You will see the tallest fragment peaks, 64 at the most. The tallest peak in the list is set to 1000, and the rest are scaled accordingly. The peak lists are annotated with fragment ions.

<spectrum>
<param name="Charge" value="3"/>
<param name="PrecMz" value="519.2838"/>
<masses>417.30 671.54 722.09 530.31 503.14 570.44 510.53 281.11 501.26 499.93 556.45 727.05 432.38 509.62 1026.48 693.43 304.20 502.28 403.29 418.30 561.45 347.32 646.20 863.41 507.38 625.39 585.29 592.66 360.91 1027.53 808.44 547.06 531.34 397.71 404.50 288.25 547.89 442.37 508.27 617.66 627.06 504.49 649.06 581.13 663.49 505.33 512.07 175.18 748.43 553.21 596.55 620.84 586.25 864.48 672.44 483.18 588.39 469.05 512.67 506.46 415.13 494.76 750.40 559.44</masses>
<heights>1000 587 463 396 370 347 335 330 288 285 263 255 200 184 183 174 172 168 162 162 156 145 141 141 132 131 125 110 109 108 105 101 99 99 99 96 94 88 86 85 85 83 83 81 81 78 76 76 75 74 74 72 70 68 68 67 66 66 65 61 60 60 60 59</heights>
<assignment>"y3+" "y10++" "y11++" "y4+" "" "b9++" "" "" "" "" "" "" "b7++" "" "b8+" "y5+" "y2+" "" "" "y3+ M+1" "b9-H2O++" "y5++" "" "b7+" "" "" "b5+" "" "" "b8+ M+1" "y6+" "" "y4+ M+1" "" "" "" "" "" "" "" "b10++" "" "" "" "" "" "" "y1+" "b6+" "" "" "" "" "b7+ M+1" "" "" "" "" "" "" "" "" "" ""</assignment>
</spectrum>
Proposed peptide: ITKEIYDYILER (confident, 99%)
Modifications: none | Calculated mass: 1554.8294 Da | Error: +0.1 ppm | Intensity explained: 47% | Measured neutral mass: 1554.830 Da

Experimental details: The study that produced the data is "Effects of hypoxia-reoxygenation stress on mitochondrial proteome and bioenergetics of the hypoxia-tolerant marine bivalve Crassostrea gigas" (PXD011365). Organism of origin: Magallana gigas. Sample details: material: gill mitochondria; extract: phosphoprotein-enriched mitochondrial proteins. Digest: trypsin. Fragments were measured at unit resolution, so match them within 0.5 m/z.